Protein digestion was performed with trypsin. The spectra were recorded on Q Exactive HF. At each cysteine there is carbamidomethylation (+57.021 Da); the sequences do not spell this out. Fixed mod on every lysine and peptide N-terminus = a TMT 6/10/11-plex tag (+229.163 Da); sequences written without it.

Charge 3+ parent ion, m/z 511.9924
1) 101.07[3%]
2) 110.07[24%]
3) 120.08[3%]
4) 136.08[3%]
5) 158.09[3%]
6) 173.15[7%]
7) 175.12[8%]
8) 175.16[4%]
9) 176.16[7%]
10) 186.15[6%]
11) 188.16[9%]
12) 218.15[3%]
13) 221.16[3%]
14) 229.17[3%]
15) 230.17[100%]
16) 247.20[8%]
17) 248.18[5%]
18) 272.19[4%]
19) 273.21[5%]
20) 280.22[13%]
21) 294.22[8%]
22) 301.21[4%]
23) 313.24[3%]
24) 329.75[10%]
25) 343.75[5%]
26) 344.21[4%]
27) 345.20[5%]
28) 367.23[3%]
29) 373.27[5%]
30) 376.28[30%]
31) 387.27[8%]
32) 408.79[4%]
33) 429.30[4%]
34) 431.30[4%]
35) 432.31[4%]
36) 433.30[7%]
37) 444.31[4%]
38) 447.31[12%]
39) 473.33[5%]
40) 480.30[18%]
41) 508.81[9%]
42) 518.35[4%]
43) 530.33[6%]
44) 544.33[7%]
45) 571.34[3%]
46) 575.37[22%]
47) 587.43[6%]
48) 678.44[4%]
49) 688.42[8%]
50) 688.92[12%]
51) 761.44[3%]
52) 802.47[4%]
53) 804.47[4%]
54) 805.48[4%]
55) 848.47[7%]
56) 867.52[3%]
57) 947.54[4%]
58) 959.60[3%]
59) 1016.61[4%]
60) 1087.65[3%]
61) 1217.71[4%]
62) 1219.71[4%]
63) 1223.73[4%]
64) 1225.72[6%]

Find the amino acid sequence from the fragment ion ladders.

Converting the precursor at m/z 511.9924 (3+) to neutral mass gives 1532.955 Da.

From the C-terminus, the y series, with water plus one proton (19.018) as its origin:
y1 376.28: +357.26 = K(+229.16)
y2 447.31: +71.03 = A
y3 518.35: +71.04 = A
y4 575.37: +57.02 = G
y? 761.44: +186.07 = a gap that fits W, or A + D, or E + G (order open)
y? 848.47: +87.03 = S
y? 947.54: +99.07 = V
End of the y ladder to MH+: 586.42 = K(+229.16) with the terminal +229.16

b-ion ladder, read starting at the N-terminus, from a single proton (1.007):
b1 587.43: +586.42 = K(+229.16) with the terminal +229.16
b? 959.60: +372.17 = perhaps W + W
b? 1016.61: +57.01 = G
b? 1087.65: +71.04 = A
Between the last b ion and the whole peptide (MH+ - H2O): 428.30 = a gap that fits A + K(+229.16) (order open)

That gives KVS<186.07>GAAK; these steps do not settle the rest.

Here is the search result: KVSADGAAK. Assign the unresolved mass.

186.07: AD, 186.064 by calculation
Its calculated mass is 1532.949 Da, and the precursor gives 1532.955.

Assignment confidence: 99%
Peaks accounted for:
230.17 cleaved tag
376.28 y1
575.37 y4
480.30 b5^2
447.31 y2
508.81 b6^2
294.22 b1^2
387.27 b3^2
848.47 y7
544.33 b7^2
587.43 b1
343.75 b2^2
429.30 y2-18
947.54 y8
518.35 y3
1016.61 b6
761.44 y6
571.34 b8-17^2
959.60 b5
1087.65 b7